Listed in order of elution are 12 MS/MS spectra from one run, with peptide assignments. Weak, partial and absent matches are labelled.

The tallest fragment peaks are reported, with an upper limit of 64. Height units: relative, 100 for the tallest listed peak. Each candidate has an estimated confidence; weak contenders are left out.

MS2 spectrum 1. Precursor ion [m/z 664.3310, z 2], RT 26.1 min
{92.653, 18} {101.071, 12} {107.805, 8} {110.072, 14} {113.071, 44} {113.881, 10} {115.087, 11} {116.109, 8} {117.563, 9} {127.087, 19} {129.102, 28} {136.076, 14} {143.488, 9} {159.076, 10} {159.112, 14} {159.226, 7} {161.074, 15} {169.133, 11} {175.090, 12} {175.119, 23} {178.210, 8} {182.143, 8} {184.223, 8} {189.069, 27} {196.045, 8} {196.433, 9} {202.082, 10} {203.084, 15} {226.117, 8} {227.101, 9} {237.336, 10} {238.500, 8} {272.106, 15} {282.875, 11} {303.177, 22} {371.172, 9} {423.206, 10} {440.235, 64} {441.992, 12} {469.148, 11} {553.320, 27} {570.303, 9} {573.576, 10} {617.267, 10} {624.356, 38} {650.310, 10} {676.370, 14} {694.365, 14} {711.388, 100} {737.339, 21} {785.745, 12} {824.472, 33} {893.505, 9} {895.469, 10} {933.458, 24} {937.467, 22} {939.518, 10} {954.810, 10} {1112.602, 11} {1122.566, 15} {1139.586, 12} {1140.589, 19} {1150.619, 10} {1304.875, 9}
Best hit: GMGGSNLSAIHQR [confident]
Observed mass: 1326.647 Da
Stretches of unproven order: G1-M2, G3-N6
Matched peaks:
{92.653, 18}[?] {101.071, 12}[immonium Q] {107.805, 8}[?] {110.072, 14}[immonium H] {113.071, 44}[?] {113.881, 10}[?] {115.087, 11}[?] {116.109, 8}[?] {117.563, 9}[?] {127.087, 19}[?] {129.102, 28}[?] {136.076, 14}[?] {143.488, 9}[?] {159.076, 10}[internal SA] {159.112, 14}[?] {159.226, 7}[?] {161.074, 15}[a2] {169.133, 11}[?] {175.090, 12}[?] {175.119, 23}[y1] {178.210, 8}[?] {182.143, 8}[?] {184.223, 8}[?] {189.069, 27}[b2] {196.045, 8}[?] {196.433, 9}[?] {202.082, 10}[internal SN] {203.084, 15}[?] {226.117, 8}[?] {227.101, 9}[?] {237.336, 10}[?] {238.500, 8}[?] {272.106, 15}[?] {282.875, 11}[?] {303.177, 22}[y2] {371.172, 9}[?] {423.206, 10}[y3-NH3] {440.235, 64}[y3] {441.992, 12}[?] {469.148, 11}[?] {553.320, 27}[y4] {570.303, 9}[y11++] {573.576, 10}[?] {617.267, 10}[b7] {624.356, 38}[y5] {650.310, 10}[?] {676.370, 14}[?] {694.365, 14}[y6-NH3] {711.388, 100}[y6] {737.339, 21}[?] {785.745, 12}[?] {824.472, 33}[y7] {893.505, 9}[?] {895.469, 10}[?] {933.458, 24}[?] {937.467, 22}[?] {939.518, 10}[?] {954.810, 10}[?] {1112.602, 11}[?] {1122.566, 15}[y11-NH3] {1139.586, 12}[y11] {1140.589, 19}[?] {1150.619, 10}[?] {1304.875, 9}[?]

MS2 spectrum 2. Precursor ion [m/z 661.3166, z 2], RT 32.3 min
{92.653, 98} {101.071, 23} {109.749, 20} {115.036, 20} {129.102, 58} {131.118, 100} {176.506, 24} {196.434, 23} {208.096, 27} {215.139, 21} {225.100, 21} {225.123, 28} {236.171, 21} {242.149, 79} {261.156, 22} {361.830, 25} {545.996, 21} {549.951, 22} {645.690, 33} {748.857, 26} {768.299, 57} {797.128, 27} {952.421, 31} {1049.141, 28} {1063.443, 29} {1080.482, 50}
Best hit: LQQALC(+57.02)ESMNK [probable]
Observed mass: 1320.619 Da
Stretches of unproven order: L1-Q2, A4-L5, C6-M9, N10-K11
Matched peaks:
{92.653, 98}[?] {101.071, 23}[immonium Q] {109.749, 20}[?] {115.036, 20}[?] {129.102, 58}[y1-H2O] {131.118, 100}[?] {176.506, 24}[?] {196.434, 23}[?] {208.096, 27}[?] {215.139, 21}[?] {225.100, 21}[?] {225.123, 28}[b2-NH3] {236.171, 21}[?] {242.149, 79}[b2] {261.156, 22}[y2] {361.830, 25}[?] {545.996, 21}[?] {549.951, 22}[?] {645.690, 33}[?] {748.857, 26}[?] {768.299, 57}[y6] {797.128, 27}[?] {952.421, 31}[y8] {1049.141, 28}[?] {1063.443, 29}[y9-NH3] {1080.482, 50}[y9]

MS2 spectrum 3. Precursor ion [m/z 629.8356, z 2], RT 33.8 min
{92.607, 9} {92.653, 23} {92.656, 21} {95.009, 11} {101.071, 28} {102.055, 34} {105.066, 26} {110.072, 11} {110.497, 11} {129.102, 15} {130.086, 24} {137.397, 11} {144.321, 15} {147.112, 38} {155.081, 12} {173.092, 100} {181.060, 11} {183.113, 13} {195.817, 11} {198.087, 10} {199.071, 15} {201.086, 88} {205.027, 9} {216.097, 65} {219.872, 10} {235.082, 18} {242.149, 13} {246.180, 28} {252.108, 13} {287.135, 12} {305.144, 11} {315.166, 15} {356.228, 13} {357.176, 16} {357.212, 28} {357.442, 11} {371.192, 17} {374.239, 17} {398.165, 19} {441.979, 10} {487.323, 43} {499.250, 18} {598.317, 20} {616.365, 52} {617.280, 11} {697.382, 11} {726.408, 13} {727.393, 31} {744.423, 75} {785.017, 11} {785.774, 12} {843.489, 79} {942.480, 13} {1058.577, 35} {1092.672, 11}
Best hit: AESQVQELQVK [confident]
Observed mass: 1257.657 Da
Stretches of unproven order: A1-E2, S3-Q4
Matched peaks:
{92.607, 9}[?] {92.653, 23}[?] {92.656, 21}[?] {95.009, 11}[?] {101.071, 28}[immonium Q] {102.055, 34}[immonium E] {105.066, 26}[?] {110.072, 11}[?] {110.497, 11}[?] {129.102, 15}[y1-H2O] {130.086, 24}[y1-NH3] {137.397, 11}[?] {144.321, 15}[?] {147.112, 38}[y1] {155.081, 12}[?] {173.092, 100}[a2] {181.060, 11}[?] {183.113, 13}[?] {195.817, 11}[?] {198.087, 10}[internal SQ-H2O] {199.071, 15}[?] {201.086, 88}[b2] {205.027, 9}[?] {216.097, 65}[internal SQ] {219.872, 10}[?] {235.082, 18}[?] {242.149, 13}[internal LQ] {246.180, 28}[y2] {252.108, 13}[?] {287.135, 12}[?] {305.144, 11}[?] {315.166, 15}[internal SQV] {356.228, 13}[y3-H2O] {357.176, 16}[internal VQE] {357.212, 28}[y3-NH3] {357.442, 11}[?] {371.192, 17}[internal QEL] {374.239, 17}[y3] {398.165, 19}[b4-H2O] {441.979, 10}[?] {487.323, 43}[y4] {499.250, 18}[internal QELQ] {598.317, 20}[?] {616.365, 52}[y5] {617.280, 11}[?] {697.382, 11}[?] {726.408, 13}[y6-H2O] {727.393, 31}[y6-NH3] {744.423, 75}[y6] {785.017, 11}[?] {785.774, 12}[?] {843.489, 79}[y7] {942.480, 13}[?] {1058.577, 35}[y9] {1092.672, 11}[?]

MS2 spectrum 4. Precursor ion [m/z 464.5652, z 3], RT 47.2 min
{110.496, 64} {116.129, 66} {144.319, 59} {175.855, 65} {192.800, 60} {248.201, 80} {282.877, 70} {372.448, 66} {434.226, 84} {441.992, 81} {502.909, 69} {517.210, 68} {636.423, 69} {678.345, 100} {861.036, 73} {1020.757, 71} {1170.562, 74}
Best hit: DREDVVPFTGEK [possible]
Observed mass: 1390.674 Da
Matched peaks:
{110.496, 64}[?] {116.129, 66}[?] {144.319, 59}[?] {175.855, 65}[?] {192.800, 60}[?] {248.201, 80}[?] {282.877, 70}[?] {372.448, 66}[?] {434.226, 84}[y4] {441.992, 81}[?] {502.909, 69}[?] {517.210, 68}[?] {636.423, 69}[?] {678.345, 100}[y6] {861.036, 73}[?] {1020.757, 71}[?] {1170.562, 74}[?]

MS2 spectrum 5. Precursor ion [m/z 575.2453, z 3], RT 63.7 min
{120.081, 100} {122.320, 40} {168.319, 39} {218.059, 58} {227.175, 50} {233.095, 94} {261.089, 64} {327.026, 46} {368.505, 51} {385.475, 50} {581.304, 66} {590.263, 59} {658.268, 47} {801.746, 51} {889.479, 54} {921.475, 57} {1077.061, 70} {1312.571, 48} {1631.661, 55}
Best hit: GC(+57.02)LFEDNC(+57.02)FPAEHK [possible]
Observed mass: 1722.714 Da
Matched peaks:
{120.081, 100}[immonium F] {122.320, 40}[?] {168.319, 39}[?] {218.059, 58}[b2] {227.175, 50}[?] {233.095, 94}[?] {261.089, 64}[?] {327.026, 46}[?] {368.505, 51}[?] {385.475, 50}[?] {581.304, 66}[y5] {590.263, 59}[?] {658.268, 47}[?] {801.746, 51}[?] {889.479, 54}[?] {921.475, 57}[?] {1077.061, 70}[?] {1312.571, 48}[?] {1631.661, 55}[?]

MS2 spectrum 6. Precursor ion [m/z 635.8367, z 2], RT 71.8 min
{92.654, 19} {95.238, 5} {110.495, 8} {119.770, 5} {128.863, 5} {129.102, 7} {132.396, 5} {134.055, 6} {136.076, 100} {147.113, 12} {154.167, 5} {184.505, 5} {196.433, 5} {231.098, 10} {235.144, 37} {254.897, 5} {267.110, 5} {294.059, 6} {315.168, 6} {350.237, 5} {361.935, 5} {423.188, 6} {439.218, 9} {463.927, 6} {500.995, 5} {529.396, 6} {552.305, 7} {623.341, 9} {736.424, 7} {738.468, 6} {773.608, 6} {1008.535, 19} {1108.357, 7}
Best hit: VYGSGALALYEK [confident]
Observed mass: 1269.659 Da
Stretches of unproven order: V1-Y2, G3-A6, Y10-E11
Matched peaks:
{92.654, 19}[?] {95.238, 5}[?] {110.495, 8}[?] {119.770, 5}[?] {128.863, 5}[?] {129.102, 7}[y1-H2O] {132.396, 5}[?] {134.055, 6}[?] {136.076, 100}[immonium Y] {147.113, 12}[y1] {154.167, 5}[?] {184.505, 5}[?] {196.433, 5}[?] {231.098, 10}[?] {235.144, 37}[a2] {254.897, 5}[?] {267.110, 5}[?] {294.059, 6}[?] {315.168, 6}[?] {350.237, 5}[?] {361.935, 5}[?] {423.188, 6}[?] {439.218, 9}[y3] {463.927, 6}[?] {500.995, 5}[?] {529.396, 6}[?] {552.305, 7}[y4] {623.341, 9}[y5] {736.424, 7}[y6] {738.468, 6}[?] {773.608, 6}[?] {1008.535, 19}[y10] {1108.357, 7}[?]

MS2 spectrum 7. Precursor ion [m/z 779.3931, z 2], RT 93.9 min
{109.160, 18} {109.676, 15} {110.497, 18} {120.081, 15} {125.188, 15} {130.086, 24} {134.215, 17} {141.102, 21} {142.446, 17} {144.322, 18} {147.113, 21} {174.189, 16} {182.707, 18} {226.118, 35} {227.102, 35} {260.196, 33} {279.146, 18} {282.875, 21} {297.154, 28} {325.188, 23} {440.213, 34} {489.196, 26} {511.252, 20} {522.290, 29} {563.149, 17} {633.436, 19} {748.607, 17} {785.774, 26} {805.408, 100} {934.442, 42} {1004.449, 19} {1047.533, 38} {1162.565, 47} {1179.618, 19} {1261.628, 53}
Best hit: APQVDIEGPEFDIK [confident]
Observed mass: 1556.772 Da
Stretches of unproven order: A1-Q3, G8-E10, F11-D12
Matched peaks:
{109.160, 18}[?] {109.676, 15}[?] {110.497, 18}[?] {120.081, 15}[immonium F] {125.188, 15}[?] {130.086, 24}[y1-NH3] {134.215, 17}[?] {141.102, 21}[a2] {142.446, 17}[?] {144.322, 18}[?] {147.113, 21}[y1] {174.189, 16}[?] {182.707, 18}[?] {226.118, 35}[internal PQ] {227.102, 35}[internal PE] {260.196, 33}[y2] {279.146, 18}[b3-H2O] {282.875, 21}[?] {297.154, 28}[b3] {325.188, 23}[internal PQV] {440.213, 34}[internal PQVD] {489.196, 26}[internal PEFD] {511.252, 20}[b5] {522.290, 29}[y4] {563.149, 17}[?] {633.436, 19}[?] {748.607, 17}[?] {785.774, 26}[?] {805.408, 100}[y7] {934.442, 42}[y8] {1004.449, 19}[?] {1047.533, 38}[y9] {1162.565, 47}[y10] {1179.618, 19}[?] {1261.628, 53}[y11]

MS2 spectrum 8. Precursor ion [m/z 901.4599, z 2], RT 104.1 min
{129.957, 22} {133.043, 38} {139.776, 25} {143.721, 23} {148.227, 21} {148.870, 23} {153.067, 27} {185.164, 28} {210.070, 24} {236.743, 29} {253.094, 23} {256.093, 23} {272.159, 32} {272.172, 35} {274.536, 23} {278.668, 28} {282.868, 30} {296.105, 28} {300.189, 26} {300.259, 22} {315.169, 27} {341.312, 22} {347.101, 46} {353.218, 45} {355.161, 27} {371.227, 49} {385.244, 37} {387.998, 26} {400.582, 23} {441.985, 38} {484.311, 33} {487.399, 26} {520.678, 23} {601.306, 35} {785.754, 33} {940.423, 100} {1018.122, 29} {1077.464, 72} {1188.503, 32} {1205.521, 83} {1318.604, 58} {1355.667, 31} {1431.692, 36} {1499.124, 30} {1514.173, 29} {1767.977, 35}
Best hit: VISALLQTMEDQSNPR [probable]
Observed mass: 1800.905 Da
Stretches of unproven order: V1-S3, T8-D11, Q12-N14, P15-R16
Matched peaks:
{129.957, 22}[?] {133.043, 38}[?] {139.776, 25}[?] {143.721, 23}[?] {148.227, 21}[?] {148.870, 23}[?] {153.067, 27}[?] {185.164, 28}[a2] {210.070, 24}[?] {236.743, 29}[?] {253.094, 23}[?] {256.093, 23}[?] {272.159, 32}[internal ISA] {272.172, 35}[y2] {274.536, 23}[?] {278.668, 28}[?] {282.868, 30}[?] {296.105, 28}[?] {300.189, 26}[b3] {300.259, 22}[?] {315.169, 27}[?] {341.312, 22}[?] {347.101, 46}[?] {353.218, 45}[b4-H2O] {355.161, 27}[?] {371.227, 49}[b4] {385.244, 37}[internal ISAL] {387.998, 26}[?] {400.582, 23}[?] {441.985, 38}[?] {484.311, 33}[b5] {487.399, 26}[?] {520.678, 23}[?] {601.306, 35}[y5] {785.754, 33}[?] {940.423, 100}[?] {1018.122, 29}[?] {1077.464, 72}[y9] {1188.503, 32}[y10-NH3] {1205.521, 83}[y10] {1318.604, 58}[y11] {1355.667, 31}[?] {1431.692, 36}[y12] {1499.124, 30}[?] {1514.173, 29}[?] {1767.977, 35}[?]

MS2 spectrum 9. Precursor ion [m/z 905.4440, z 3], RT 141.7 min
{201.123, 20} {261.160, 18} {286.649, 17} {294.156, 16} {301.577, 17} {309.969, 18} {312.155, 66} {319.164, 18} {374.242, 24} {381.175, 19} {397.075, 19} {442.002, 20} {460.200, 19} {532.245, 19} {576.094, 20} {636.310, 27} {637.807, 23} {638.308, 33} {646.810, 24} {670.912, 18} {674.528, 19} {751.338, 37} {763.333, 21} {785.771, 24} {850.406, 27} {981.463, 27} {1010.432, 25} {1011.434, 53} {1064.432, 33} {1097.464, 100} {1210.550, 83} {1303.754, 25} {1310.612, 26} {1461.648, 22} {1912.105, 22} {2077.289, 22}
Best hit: ISHGGLEEGTPVDLVLSC(+57.02)VDNFEAR [probable]
Observed mass: 2713.310 Da
Stretches of unproven order: I1-S2, H3-T10, P11-D13, L14-V15, N21-R25
Matched peaks:
{201.123, 20}[b2] {261.160, 18}[?] {286.649, 17}[?] {294.156, 16}[?] {301.577, 17}[?] {309.969, 18}[?] {312.155, 66}[internal PVD] {319.164, 18}[?] {374.242, 24}[?] {381.175, 19}[?] {397.075, 19}[?] {442.002, 20}[?] {460.200, 19}[?] {532.245, 19}[?] {576.094, 20}[?] {636.310, 27}[y5] {637.807, 23}[b13-H2O++] {638.308, 33}[b13-H2O++ 13C] {646.810, 24}[b13++] {670.912, 18}[?] {674.528, 19}[?] {751.338, 37}[y6] {763.333, 21}[?] {785.771, 24}[?] {850.406, 27}[y7] {981.463, 27}[b10] {1010.432, 25}[y8] {1011.434, 53}[?] {1064.432, 33}[?] {1097.464, 100}[y9] {1210.550, 83}[y10] {1303.754, 25}[?] {1310.612, 26}[?] {1461.648, 22}[?] {1912.105, 22}[?] {2077.289, 22}[?]

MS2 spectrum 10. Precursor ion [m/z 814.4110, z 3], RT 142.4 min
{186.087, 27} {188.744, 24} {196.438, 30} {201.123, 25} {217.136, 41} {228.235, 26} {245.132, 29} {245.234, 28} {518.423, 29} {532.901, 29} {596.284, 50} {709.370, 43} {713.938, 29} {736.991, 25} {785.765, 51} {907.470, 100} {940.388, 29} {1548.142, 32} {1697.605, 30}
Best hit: MLDFSGLSNLQVTQPTIGMNFK [possible]
Observed mass: 2440.211 Da
Matched peaks:
{186.087, 27}[?] {188.744, 24}[?] {196.438, 30}[?] {201.123, 25}[?] {217.136, 41}[a2] {228.235, 26}[?] {245.132, 29}[b2] {245.234, 28}[?] {518.423, 29}[?] {532.901, 29}[?] {596.284, 50}[y5] {709.370, 43}[y6] {713.938, 29}[?] {736.991, 25}[?] {785.765, 51}[?] {907.470, 100}[y8] {940.388, 29}[?] {1548.142, 32}[?] {1697.605, 30}[?]

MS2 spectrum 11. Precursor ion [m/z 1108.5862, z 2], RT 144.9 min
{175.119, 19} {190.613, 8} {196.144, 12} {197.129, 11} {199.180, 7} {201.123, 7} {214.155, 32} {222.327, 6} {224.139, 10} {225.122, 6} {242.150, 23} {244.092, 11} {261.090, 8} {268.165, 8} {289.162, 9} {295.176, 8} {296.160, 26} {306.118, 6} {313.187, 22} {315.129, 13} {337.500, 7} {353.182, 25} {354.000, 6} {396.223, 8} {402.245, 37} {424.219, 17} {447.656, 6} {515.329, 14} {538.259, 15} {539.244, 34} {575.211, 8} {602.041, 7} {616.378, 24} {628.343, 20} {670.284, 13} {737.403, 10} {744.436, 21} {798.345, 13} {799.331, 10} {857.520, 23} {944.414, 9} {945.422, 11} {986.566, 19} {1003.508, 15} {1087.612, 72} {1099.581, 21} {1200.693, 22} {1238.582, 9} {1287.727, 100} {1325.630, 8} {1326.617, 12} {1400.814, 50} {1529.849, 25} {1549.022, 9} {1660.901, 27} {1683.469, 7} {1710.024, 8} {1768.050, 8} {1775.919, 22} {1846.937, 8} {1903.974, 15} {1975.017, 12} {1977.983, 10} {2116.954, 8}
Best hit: QLAGADMEISITELQTILNR [confident]
Observed mass: 2215.158 Da
Stretches of unproven order: Q1-L2, G4-A5
Matched peaks:
{175.119, 19}[y1] {190.613, 8}[?] {196.144, 12}[?] {197.129, 11}[?] {199.180, 7}[?] {201.123, 7}[internal IS] {214.155, 32}[a2] {222.327, 6}[?] {224.139, 10}[b2-H2O] {225.122, 6}[b2-NH3] {242.150, 23}[b2] {244.092, 11}[internal GAD] {261.090, 8}[internal ME] {268.165, 8}[?] {289.162, 9}[y2] {295.176, 8}[b3-H2O] {296.160, 26}[b3-NH3] {306.118, 6}[?] {313.187, 22}[b3] {315.129, 13}[internal AGAD] {337.500, 7}[?] {353.182, 25}[b4-NH3] {354.000, 6}[?] {396.223, 8}[?] {402.245, 37}[y3] {424.219, 17}[b5-NH3] {447.656, 6}[?] {515.329, 14}[y4] {538.259, 15}[b6-H2O] {539.244, 34}[b6-NH3] {575.211, 8}[?] {602.041, 7}[?] {616.378, 24}[y5] {628.343, 20}[?] {670.284, 13}[b7-NH3] {737.403, 10}[?] {744.436, 21}[y6] {798.345, 13}[b8-H2O] {799.331, 10}[b8-NH3] {857.520, 23}[y7] {944.414, 9}[?] {945.422, 11}[?] {986.566, 19}[y8] {1003.508, 15}[?] {1087.612, 72}[y9] {1099.581, 21}[parent-H2O++] {1200.693, 22}[y10] {1238.582, 9}[?] {1287.727, 100}[y11] {1325.630, 8}[?] {1326.617, 12}[?] {1400.814, 50}[y12] {1529.849, 25}[y13] {1549.022, 9}[?] {1660.901, 27}[y14] {1683.469, 7}[?] {1710.024, 8}[?] {1768.050, 8}[?] {1775.919, 22}[y15] {1846.937, 8}[?] {1903.974, 15}[y17] {1975.017, 12}[y18] {1977.983, 10}[?] {2116.954, 8}[?]

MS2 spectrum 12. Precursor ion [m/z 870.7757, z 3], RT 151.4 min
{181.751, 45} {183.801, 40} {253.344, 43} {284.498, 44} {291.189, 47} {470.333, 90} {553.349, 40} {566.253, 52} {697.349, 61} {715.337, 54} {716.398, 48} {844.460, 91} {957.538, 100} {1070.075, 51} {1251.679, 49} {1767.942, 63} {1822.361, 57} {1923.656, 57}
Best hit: (+42.01)-AEPGDNVTIPEFNNLLQMDPLLK [possible]
Observed mass: 2609.305 Da
Matched peaks:
{181.751, 45}[?] {183.801, 40}[?] {253.344, 43}[?] {284.498, 44}[?] {291.189, 47}[?] {470.333, 90}[y4] {553.349, 40}[?] {566.253, 52}[?] {697.349, 61}[?] {715.337, 54}[internal PEFNNL] {716.398, 48}[y6] {844.460, 91}[y7] {957.538, 100}[y8] {1070.075, 51}[?] {1251.679, 49}[?] {1767.942, 63}[y15-NH3] {1822.361, 57}[?] {1923.656, 57}[?]

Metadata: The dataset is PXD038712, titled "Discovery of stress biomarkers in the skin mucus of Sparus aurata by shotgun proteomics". The sample originates from Sparus aurata. Conditions of this sample: material: skin mucus; treatment: hypoxia. Proteolysis was carried out with trypsin. Spectrometer: Q Exactive.